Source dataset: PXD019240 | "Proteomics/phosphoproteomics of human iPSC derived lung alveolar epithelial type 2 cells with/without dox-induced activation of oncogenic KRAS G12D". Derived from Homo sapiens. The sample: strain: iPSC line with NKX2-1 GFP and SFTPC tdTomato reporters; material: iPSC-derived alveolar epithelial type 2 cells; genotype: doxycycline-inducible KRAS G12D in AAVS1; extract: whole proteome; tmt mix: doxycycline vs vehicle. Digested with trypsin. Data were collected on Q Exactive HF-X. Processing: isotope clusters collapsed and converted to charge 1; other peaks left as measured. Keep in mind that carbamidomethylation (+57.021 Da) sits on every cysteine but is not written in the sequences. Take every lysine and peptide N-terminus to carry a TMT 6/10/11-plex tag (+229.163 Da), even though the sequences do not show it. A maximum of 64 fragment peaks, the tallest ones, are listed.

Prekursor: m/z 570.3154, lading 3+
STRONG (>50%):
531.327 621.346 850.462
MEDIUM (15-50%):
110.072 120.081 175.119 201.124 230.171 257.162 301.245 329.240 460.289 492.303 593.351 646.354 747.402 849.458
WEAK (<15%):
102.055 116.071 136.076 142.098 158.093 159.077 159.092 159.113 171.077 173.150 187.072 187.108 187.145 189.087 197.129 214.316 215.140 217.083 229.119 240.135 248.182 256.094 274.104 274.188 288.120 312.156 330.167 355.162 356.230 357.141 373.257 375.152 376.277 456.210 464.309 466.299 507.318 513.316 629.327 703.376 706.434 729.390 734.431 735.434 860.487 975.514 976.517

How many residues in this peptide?
It contains 13 residues.

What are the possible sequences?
{"VYEIDITDASVVR": "99%"}

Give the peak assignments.
mz,ion
102.06,immonium E
136.08,immonium Y
158.09,y1-NH3
159.08,int(AS)
159.11,int(SV-CO)
175.12,y1
187.07,int(DA)
187.11,int(SV)
187.15,int(IT-CO)
189.09,int(TD-CO)
197.13,int(IT-H2O)
201.12,int(ID-CO)
215.14,int(IT)
217.08,int(TD)
229.12,int(ID)
230.17,whole tag
256.09,int(DAS-H2O)
257.16,y2-NH3
274.10,int(DAS)
274.19,y2
288.12,int(TDA)
301.25,a1
312.16,int(DIT-H2O)
329.24,b1
330.17,int(DIT)
356.23,y3-NH3
373.26,y3
375.15,int(TDAS)
460.29,y4
464.31,a2
492.30,b2
513.32,y5-H2O
531.33,y5
593.35,a3
621.35,b3
629.33,y6-NH3
646.35,y6
706.43,a4
729.39,y7-H2O
734.43,b4
747.40,y7
849.46,b5
860.49,y8
975.51,y9

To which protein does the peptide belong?
WD repeat-containing protein 70 (WDR70, Q9NW82), residues 464 to 476.

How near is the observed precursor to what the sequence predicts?
From the calculated m/z, 570.3155, an error of -0.1 ppm follows.